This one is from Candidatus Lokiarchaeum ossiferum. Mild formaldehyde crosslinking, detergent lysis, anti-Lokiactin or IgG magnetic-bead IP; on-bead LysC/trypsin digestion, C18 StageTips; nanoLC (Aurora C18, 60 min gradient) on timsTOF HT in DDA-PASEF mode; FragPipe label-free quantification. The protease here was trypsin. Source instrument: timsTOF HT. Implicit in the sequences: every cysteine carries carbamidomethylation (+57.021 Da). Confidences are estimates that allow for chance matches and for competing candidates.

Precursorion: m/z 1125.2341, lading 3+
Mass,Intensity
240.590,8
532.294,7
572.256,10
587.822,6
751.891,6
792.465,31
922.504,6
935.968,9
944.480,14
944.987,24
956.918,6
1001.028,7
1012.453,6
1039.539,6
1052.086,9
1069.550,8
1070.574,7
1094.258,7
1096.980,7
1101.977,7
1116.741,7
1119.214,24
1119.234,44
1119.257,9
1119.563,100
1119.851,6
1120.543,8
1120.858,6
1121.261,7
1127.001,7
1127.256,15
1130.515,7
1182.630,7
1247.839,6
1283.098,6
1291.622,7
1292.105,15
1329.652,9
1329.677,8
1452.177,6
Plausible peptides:
#1 EQQNAFYEILHLPNLNEEQRN[+0.9840]GFIQSLK, toss-up, 55%
Fragment matches: [(532.29, "y9++"), (587.82, "y10-NH3++"), (792.47, "y7+"), (935.97, "y16-NH3++"), (944.48, "y16++"), (944.99, "y16++ M+1"), (1001.03, "y17++"), (1069.55, "y18++"), (1119.23, "p-H2O+++"), (1119.56, "p-NH3+++"), (1182.63, "y20++"), (1283.10, "b21-NH3++"), (1291.62, "b21++")]